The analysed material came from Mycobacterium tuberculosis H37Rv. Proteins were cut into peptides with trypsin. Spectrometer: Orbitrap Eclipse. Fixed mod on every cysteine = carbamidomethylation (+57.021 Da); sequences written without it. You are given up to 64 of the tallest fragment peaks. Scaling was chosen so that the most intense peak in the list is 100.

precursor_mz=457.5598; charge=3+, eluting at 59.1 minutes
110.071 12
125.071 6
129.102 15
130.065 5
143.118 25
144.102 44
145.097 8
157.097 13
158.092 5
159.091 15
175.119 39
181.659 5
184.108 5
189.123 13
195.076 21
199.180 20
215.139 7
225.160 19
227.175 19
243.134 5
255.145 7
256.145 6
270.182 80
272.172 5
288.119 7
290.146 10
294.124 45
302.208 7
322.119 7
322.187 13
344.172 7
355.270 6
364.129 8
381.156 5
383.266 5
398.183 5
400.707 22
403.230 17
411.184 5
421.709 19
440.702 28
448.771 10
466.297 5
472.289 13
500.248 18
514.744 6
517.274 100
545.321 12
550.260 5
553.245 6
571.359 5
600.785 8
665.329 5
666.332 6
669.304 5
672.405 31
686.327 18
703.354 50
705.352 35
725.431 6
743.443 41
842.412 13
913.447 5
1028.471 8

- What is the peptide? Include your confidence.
  AVTADAHCALWR
Confidence: 0.99

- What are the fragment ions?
  y1 at 175.119 | y4 at 545.321 | y5 at 705.352 | y6 at 842.412 | y6++ at 421.709 | y7 at 913.447 | y8 at 1028.471 | y8++ at 514.744 | y9++ at 550.260 | y10++ at 600.785 | y1-NH3 at 158.092 | y2-NH3 at 344.172 | a2 at 143.118 | internal TAD at 288.119 | imm H at 110.071 | imm W at 159.091
Likely co-fragmented peptide: NPWNLDR, 2+, precursor 457.73. Ions: y2 at 290.146 | b3 at 398.183 | y3 at 403.230 | y4 at 517.274 | y5 at 703.354